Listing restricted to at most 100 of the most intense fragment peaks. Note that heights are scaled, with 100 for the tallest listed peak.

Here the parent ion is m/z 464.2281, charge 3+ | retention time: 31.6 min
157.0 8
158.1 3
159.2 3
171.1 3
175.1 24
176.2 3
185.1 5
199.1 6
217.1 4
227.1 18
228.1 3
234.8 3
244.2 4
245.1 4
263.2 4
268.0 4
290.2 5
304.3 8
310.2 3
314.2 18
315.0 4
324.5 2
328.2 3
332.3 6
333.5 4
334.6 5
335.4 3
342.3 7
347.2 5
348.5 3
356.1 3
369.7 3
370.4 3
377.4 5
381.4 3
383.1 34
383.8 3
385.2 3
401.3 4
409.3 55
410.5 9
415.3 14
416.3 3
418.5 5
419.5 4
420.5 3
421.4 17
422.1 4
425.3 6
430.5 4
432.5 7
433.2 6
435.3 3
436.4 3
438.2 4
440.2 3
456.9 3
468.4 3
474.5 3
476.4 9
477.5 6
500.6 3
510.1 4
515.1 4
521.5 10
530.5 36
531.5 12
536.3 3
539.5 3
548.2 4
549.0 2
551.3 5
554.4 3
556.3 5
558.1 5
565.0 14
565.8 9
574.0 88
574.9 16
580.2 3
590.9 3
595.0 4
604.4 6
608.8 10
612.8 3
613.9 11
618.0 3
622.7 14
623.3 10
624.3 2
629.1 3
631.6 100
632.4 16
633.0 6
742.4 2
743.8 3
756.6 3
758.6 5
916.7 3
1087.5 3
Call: [Acetyl]-SDSELGRKWDR [99%]
Modified residues: acetylation on the N-terminus | Matched intensity: 56% | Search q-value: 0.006 | Measured neutral mass: 1389.662 Da | Order taken from the database: E4-L5, G6-R7
Annotated peaks: 631.6: y10^2+; 574.0: y9^2+; 409.3: y6^2+; 530.5: y8^2+; 383.1: y9^3+; 175.1: y1; 314.2: b3-18; 227.1: b2-18; 421.4: y10^3+; 622.7: y10-18^2+; 565.0: y9-18^2+; 521.5: y8-18^2+; 608.8: b10^2+; 476.4: y3; 604.4: y4; 332.3: b3; 290.2: y2; 217.1: a2; 159.2: imm. W

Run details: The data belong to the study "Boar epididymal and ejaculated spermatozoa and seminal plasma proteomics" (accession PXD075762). The sample derives from Sus scrofa domesticus. Recorded for this sample: strain: Pietrain; material: ejaculated spermatozoa; health: mature fertile; fraction: gel band 19; extract: SDS extraction, SDS-PAGE in-gel tryptic digest. Proteins were digested with trypsin. Note that the data were acquired on LTQ Orbitrap Velos with CID fragmentation. The fragment scans are low resolution (about ±0.5 m/z).